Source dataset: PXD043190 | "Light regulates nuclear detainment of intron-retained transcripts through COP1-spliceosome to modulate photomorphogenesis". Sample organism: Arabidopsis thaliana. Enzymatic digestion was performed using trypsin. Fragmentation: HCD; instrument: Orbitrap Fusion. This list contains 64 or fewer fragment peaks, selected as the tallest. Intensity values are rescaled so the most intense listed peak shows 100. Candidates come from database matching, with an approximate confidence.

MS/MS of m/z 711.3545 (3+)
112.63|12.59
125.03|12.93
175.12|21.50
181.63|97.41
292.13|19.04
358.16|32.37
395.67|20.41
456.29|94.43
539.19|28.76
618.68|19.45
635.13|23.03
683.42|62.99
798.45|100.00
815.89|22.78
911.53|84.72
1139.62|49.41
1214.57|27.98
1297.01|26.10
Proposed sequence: IDEMYQVNPMLDNLPAIR (probable)
Mods: none
Precursor mass error: -1.2 ppm
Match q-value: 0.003
Fragment matches: y1 (175.12), b3 (358.16), y4 (456.29), y6 (683.42), y7 (798.45), y8 (911.53), y10 (1139.62)